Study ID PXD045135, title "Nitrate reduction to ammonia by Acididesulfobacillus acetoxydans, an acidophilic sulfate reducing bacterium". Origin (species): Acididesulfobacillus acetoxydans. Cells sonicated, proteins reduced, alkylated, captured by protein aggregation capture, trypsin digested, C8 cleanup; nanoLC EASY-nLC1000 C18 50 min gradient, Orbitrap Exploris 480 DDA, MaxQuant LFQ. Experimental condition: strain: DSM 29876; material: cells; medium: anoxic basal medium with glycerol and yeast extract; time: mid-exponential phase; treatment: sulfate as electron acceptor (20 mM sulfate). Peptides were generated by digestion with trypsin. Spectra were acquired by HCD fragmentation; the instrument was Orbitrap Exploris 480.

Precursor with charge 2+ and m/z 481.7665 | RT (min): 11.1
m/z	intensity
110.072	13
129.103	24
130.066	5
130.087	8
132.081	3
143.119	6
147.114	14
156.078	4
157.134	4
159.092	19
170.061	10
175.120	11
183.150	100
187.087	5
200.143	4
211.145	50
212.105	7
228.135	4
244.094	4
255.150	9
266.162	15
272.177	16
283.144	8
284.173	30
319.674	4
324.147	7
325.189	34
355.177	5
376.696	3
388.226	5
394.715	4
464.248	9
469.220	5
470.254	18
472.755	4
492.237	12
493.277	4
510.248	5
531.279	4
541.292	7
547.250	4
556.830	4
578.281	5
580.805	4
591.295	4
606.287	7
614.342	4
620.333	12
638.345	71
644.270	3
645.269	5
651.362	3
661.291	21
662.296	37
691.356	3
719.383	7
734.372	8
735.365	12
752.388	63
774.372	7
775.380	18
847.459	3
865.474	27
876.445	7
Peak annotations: 147.114 y1 +K, 284.173 y2 +H, 470.254 y3 +W, 541.292 y4 +A, 638.345 y5 +P, 319.674 y5++, 752.388 y6 +N, 376.696 y6++, 865.474 y7 +L, 211.145 b2 +PL, 325.189 b3 +N, 493.277 b5 +PA, 129.103 y1-H2O, 130.087 y1-NH3, 266.162 y2-H2O, 735.365 y6-NH3, 183.150 a2, 200.143 internal-LN-CO, 212.105 internal-NP, 228.135 internal-LN, 283.144 internal-NPA, 324.147 internal-WH, 355.177 internal-PAW, 469.220 internal-NPAW, 492.237 internal-PAWH, 110.072 immonium H, 159.092 immonium W
Match: PLNPAWHK [high, 99%]
Modified residues: none | Chemical formula: C46H67N13O10 | Calculated monoisotopic mass: 961.5134 Da | Protein match: Carbamoyl phosphate synthase large chain (carB, A0A8S0X3P5) | Species: Acididesulfobacillus acetoxydans | Measured neutral mass: 961.518 Da | Stretches of unproven order: none